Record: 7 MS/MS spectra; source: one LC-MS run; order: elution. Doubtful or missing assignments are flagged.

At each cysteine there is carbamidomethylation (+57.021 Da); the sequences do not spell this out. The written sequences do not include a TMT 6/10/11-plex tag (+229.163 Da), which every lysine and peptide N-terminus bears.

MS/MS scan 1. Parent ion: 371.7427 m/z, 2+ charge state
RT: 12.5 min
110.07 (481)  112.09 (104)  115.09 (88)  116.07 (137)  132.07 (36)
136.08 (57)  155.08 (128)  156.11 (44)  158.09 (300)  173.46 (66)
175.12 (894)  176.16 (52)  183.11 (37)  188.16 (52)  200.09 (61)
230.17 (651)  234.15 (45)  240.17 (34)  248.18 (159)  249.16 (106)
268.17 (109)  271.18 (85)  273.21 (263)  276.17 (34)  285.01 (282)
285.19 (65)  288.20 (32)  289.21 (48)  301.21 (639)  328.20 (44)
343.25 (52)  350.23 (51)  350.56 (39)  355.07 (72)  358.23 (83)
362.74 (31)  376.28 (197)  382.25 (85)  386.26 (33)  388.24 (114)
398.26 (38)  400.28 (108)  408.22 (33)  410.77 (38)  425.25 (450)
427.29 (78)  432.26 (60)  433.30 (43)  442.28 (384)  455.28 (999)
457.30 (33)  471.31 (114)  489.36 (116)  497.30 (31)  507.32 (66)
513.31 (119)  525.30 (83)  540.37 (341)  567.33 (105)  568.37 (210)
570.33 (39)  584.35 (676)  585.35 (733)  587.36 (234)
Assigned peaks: none
Putative peptide: unknown

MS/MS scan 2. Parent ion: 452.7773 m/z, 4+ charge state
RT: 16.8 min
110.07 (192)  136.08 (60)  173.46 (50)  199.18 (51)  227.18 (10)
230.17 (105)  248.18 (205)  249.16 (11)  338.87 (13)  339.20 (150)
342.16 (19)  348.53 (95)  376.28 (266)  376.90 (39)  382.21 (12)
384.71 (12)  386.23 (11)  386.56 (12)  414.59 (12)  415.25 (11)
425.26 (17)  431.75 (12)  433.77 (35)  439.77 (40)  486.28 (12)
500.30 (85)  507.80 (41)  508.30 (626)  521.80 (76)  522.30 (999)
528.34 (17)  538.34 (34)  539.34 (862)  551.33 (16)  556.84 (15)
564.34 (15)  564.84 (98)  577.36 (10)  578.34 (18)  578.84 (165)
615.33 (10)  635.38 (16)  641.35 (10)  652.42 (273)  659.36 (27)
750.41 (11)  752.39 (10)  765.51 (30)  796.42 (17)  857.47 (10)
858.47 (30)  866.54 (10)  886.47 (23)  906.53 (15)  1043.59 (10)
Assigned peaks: imm(Y) at 136.08, tag ion at 230.17, y(1)+ at 376.28, y(2)+ at 539.34, y(3)+ at 652.42, y(4)+ at 765.51
Putative peptide: ICLDLQALLYK - doubtful, 35%; anything else - leaning, 65%

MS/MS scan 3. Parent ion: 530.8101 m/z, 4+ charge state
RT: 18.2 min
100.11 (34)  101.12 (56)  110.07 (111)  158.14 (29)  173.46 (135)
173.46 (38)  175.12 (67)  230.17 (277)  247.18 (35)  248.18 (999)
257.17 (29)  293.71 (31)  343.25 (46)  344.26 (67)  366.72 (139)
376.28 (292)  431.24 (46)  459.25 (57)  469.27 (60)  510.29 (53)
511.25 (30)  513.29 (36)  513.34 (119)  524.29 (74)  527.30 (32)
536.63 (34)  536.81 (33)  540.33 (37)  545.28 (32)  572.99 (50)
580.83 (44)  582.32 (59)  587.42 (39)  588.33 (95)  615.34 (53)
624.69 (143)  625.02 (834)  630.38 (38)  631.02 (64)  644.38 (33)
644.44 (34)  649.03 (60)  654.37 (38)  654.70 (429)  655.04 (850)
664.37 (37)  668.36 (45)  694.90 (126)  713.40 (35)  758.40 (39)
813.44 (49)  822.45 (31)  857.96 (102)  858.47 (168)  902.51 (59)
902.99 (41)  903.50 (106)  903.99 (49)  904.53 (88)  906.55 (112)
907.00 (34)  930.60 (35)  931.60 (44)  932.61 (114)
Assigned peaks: none
Putative peptide: unassigned

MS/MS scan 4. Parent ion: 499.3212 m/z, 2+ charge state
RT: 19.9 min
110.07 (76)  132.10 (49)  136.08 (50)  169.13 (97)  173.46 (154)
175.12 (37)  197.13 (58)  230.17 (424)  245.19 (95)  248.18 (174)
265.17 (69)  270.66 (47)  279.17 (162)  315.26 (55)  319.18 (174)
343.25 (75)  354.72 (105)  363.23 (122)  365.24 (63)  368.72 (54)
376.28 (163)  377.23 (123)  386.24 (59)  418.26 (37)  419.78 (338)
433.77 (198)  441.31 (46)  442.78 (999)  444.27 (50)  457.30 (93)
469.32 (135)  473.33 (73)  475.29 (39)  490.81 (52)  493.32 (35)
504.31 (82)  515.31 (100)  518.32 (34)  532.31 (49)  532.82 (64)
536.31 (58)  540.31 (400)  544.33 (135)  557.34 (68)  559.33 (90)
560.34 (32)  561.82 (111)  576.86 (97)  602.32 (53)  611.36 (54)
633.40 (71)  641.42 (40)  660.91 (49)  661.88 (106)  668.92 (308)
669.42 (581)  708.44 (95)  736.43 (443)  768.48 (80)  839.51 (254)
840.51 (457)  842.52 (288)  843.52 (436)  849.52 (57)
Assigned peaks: none
Putative peptide: unknown

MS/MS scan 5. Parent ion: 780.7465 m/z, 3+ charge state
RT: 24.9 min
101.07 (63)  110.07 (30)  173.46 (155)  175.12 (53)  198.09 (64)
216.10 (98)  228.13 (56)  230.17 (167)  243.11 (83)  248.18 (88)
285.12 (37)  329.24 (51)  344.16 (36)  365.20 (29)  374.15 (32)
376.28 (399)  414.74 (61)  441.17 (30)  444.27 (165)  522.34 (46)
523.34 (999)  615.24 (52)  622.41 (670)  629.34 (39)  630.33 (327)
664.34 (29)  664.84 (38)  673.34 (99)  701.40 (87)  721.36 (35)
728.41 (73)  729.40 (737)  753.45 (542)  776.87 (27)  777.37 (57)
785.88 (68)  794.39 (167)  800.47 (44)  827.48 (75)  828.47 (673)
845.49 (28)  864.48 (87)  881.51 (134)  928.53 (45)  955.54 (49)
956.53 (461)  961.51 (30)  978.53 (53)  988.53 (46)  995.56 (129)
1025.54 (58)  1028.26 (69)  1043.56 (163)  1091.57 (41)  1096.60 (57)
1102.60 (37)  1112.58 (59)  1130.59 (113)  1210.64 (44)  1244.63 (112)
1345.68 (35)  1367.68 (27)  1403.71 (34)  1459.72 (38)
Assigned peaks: none
Putative peptide: unassigned

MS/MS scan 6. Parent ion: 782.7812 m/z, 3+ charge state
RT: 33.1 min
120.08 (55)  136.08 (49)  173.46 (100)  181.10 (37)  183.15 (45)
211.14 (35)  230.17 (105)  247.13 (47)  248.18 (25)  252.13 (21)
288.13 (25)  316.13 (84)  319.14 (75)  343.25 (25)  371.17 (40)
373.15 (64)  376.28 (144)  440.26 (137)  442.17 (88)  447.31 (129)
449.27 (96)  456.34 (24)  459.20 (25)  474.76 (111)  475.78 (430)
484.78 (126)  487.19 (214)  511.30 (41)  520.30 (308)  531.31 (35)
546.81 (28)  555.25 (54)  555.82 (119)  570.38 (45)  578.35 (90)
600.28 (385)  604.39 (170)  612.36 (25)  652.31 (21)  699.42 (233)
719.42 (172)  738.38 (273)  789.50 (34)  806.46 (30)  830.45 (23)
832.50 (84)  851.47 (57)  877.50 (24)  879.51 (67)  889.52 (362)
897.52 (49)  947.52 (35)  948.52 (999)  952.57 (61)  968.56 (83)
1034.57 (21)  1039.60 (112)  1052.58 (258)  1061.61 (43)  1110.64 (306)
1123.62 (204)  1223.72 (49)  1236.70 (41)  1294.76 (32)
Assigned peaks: none
Putative peptide: not identified

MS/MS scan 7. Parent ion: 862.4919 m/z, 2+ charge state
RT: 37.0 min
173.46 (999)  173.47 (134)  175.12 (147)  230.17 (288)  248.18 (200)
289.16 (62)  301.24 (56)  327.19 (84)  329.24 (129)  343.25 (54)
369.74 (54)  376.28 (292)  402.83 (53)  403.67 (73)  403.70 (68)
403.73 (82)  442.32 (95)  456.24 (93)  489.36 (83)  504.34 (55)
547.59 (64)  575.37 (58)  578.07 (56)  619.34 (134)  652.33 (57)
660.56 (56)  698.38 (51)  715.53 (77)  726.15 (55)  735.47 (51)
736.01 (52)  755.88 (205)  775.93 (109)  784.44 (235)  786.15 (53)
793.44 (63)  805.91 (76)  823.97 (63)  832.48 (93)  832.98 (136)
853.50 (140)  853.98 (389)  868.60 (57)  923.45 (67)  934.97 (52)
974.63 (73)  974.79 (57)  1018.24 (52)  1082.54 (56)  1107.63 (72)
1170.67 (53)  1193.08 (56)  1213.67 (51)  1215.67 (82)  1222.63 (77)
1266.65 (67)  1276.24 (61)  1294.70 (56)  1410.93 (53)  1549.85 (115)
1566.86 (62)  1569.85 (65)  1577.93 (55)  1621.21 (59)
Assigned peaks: none
Putative peptide: unknown

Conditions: This sample is of Homo sapiens origin. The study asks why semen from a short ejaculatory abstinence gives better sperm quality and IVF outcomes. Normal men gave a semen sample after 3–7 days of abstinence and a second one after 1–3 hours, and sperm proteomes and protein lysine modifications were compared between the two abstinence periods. Recorded for this sample: material: sperm from semen; clinical group: normal. The protein sample was treated with trypsin for digestion. Note that the data were acquired on Orbitrap Fusion with HCD fragmentation.